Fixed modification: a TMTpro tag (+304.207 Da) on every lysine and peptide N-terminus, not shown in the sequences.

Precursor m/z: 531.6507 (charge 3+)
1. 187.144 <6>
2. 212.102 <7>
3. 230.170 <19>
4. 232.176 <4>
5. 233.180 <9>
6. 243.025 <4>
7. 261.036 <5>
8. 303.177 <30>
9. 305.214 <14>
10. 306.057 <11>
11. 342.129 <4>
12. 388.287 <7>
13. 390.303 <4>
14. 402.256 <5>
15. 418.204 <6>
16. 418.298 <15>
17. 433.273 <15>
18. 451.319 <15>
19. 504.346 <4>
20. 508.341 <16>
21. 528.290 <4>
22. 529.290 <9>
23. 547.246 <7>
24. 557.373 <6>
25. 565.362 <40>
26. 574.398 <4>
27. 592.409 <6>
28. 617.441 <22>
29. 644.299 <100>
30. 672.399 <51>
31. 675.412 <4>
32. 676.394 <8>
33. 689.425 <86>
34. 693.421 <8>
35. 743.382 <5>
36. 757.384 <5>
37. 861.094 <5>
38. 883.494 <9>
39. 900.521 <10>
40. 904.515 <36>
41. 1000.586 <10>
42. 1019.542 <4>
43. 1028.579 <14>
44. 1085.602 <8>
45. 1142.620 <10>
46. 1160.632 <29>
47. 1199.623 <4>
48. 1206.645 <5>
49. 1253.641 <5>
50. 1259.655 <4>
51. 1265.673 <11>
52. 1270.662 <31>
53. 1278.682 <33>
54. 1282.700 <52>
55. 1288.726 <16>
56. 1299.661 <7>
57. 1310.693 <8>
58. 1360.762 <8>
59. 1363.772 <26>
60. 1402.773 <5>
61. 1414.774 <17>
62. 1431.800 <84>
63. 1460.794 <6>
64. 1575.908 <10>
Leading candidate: IRDPNQGGK, probability 99%
Mods: only the fixed ones
Formula: C56[13C]14H119N17[15N]4O20
Monoisotopic mass: 1591.9291 Da
Backbone bonds with an ion: 7 of 8
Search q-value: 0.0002
Neutral mass: 1591.930 Da
Fragment matches:
1. 187.144 <6> = n/a
2. 212.102 <7> = n/a
3. 230.170 <19> = n/a
4. 232.176 <4> = n/a
5. 233.180 <9> = n/a
6. 243.025 <4> = n/a
7. 261.036 <5> = n/a
8. 303.177 <30> = n/a
9. 305.214 <14> = intact tag
10. 306.057 <11> = n/a
11. 342.129 <4> = n/a
12. 388.287 <7> = n/a
13. 390.303 <4> = a1
14. 402.256 <5> = n/a
15. 418.204 <6> = n/a
16. 418.298 <15> = b1
17. 433.273 <15> = n/a
18. 451.319 <15> = y1
19. 504.346 <4> = n/a
20. 508.341 <16> = y2
21. 528.290 <4> = n/a
22. 529.290 <9> = n/a
23. 547.246 <7> = n/a
24. 557.373 <6> = b2-NH3
25. 565.362 <40> = y3
26. 574.398 <4> = b2
27. 592.409 <6> = n/a
28. 617.441 <22> = n/a
29. 644.299 <100> = n/a
30. 672.399 <51> = b3-NH3
31. 675.412 <4> = y4-H2O
32. 676.394 <8> = y4-NH3
33. 689.425 <86> = b3
34. 693.421 <8> = y4
35. 743.382 <5> = n/a
36. 757.384 <5> = n/a
37. 861.094 <5> = n/a
38. 883.494 <9> = b5-NH3
39. 900.521 <10> = b5
40. 904.515 <36> = y6
41. 1000.586 <10> = a6
42. 1019.542 <4> = y7
43. 1028.579 <14> = b6
44. 1085.602 <8> = b7
45. 1142.620 <10> = b8
46. 1160.632 <29> = n/a
47. 1199.623 <4> = n/a
48. 1206.645 <5> = n/a
49. 1253.641 <5> = n/a
50. 1259.655 <4> = n/a
51. 1265.673 <11> = n/a
52. 1270.662 <31> = n/a
53. 1278.682 <33> = n/a
54. 1282.700 <52> = n/a
55. 1288.726 <16> = n/a
56. 1299.661 <7> = n/a
57. 1310.693 <8> = n/a
58. 1360.762 <8> = n/a
59. 1363.772 <26> = n/a
60. 1402.773 <5> = n/a
61. 1414.774 <17> = n/a
62. 1431.800 <84> = n/a
63. 1460.794 <6> = n/a
64. 1575.908 <10> = n/a

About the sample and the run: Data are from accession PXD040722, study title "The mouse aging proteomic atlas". The sample under study is from Mus musculus. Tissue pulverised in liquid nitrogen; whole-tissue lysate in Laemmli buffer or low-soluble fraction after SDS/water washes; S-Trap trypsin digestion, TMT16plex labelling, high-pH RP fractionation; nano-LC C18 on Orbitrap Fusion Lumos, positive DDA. Experimental condition: strain: C57BL/6J; genotype: wild type; mixed in run: ages 6, 15, 24 and 30 months. Peptides were generated by digestion with trypsin. MS instrument: Orbitrap Fusion Lumos.